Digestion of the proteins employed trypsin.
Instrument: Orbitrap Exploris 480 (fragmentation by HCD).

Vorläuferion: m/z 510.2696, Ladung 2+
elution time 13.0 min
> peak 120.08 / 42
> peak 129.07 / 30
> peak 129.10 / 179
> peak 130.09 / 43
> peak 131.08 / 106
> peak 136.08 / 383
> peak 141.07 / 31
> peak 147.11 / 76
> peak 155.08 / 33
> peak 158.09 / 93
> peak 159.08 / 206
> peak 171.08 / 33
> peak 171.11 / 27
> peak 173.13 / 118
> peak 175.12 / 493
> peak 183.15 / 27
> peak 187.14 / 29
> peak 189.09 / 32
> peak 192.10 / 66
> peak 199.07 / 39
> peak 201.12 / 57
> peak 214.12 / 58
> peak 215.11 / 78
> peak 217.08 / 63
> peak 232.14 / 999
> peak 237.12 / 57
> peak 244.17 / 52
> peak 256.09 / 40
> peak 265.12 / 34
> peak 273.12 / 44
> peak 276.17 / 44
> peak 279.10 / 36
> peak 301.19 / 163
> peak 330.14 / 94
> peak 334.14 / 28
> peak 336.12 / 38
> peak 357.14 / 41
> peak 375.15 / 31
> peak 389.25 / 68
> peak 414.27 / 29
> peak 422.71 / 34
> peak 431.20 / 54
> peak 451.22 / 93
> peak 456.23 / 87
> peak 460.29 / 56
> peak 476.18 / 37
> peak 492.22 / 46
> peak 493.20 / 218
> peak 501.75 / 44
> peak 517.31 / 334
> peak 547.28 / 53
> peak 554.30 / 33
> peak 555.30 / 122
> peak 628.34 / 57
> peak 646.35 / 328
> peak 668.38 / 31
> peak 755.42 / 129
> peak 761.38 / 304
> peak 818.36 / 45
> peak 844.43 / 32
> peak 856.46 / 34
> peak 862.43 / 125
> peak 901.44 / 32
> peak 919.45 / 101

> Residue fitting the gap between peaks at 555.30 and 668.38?
A residue mass of 113.08, that of leucine or isoleucine (L/I), matches the observed gap of 113.08.

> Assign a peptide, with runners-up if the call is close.
YTSLVGHSR
Estimated probability: 0.99
Runners-up: nothing close

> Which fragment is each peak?
y1 at 175.12, y4 at 456.23, y5 at 555.30, y6 at 668.38, y7 at 755.42, y8 at 856.46, b2 at 265.12, y1-NH3 at 158.09, b3-H2O at 334.14, a2 at 237.12, p-NH3(2+) at 501.75, Y immonium at 136.08
Apparently also in the isolation window: TGTDEGALTR [z=2] - b2 at 159.08, y2 at 276.17, b4 at 375.15, y3 at 389.25, y5 at 517.31, y6 at 646.35, y7 at 761.38, y8 at 862.43, y9 at 919.45